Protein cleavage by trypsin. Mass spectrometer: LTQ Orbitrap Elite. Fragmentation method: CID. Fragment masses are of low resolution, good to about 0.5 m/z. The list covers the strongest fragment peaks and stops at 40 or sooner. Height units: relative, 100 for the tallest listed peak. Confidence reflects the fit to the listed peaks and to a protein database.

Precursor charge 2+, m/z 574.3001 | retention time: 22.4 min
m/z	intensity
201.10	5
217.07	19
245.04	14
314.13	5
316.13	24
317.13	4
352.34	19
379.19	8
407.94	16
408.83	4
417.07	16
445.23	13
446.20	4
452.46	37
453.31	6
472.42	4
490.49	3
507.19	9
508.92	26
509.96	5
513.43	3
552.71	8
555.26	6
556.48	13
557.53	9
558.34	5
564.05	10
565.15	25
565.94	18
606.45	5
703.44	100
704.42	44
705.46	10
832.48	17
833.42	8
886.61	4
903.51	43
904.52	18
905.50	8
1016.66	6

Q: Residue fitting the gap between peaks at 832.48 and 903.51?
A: The distance between the peaks is 71.03, which fits the residue mass of alanine (A), 71.04.

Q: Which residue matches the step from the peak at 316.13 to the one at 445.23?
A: The match is glutamate (E): gap 129.10, residue mass 129.04.

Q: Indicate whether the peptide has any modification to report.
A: No, none.

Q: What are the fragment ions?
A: 379.19 y3 | 507.19 y4 | 606.45 y5 | 703.44 y6 | 352.34 y6++ | 832.48 y7 | 903.51 y8 | 452.46 y8++ | 1016.66 y9 | 508.92 y9++ | 245.04 b2 | 316.13 b3 | 445.23 b4 | 407.94 y7-H2O++ | 217.07 a2 | 565.15 precursor-H2O++ | 446.20 b4 13C | 704.42 y6 13C | 833.42 y7 13C | 904.52 y8 13C

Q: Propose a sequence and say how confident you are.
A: MLAEPVKTCR
Confidence in the match: very strong

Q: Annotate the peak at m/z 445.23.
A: Peak at m/z 445.23, assigned b4: the first 4 residues (MLAE), charge 1+.